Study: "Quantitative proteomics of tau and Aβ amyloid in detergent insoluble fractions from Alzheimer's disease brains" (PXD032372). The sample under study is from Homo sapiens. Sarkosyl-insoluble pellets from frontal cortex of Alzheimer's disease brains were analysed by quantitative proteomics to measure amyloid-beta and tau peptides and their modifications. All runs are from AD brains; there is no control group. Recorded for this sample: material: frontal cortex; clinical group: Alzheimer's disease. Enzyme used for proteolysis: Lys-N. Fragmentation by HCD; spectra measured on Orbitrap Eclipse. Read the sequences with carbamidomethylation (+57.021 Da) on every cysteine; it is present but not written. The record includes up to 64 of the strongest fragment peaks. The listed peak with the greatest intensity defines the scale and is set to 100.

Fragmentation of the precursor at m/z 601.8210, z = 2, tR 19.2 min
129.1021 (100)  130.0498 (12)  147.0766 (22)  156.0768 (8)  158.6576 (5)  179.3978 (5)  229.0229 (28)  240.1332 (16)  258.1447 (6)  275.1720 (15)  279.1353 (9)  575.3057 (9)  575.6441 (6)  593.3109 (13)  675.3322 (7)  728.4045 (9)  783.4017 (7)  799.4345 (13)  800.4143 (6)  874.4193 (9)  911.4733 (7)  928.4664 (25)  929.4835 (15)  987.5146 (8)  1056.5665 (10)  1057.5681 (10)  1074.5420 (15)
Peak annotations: 147.0766 = y1 | 275.1720 = y2 | 675.3322 = y6 | 874.4193 = y8 | 987.5146 = y9 | 1074.5420 = y10 | 728.4045 = b7 | 799.4345 = b8 | 928.4664 = b9 | 1056.5665 = b10 | 130.0498 = y1-NH3 | 258.1447 = y2-NH3 | 593.3109 = p-NH3++ | 1057.5681 = b10 13C
Possible peptides: {"KSLAQAEAEKQ": 0.99}
PTMs: none; Molecular formula: C50H87N15O19; Monoisotopic mass: 1201.6303 Da; Share of listed intensity explained: 44%; Bond coverage: 8 of 10; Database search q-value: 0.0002; Source protein: Plectin (PLEC, Q15149); Location: 1792-1802; Organism: Homo sapiens; Residues the ladder does not order: A4-Q5, A6-E7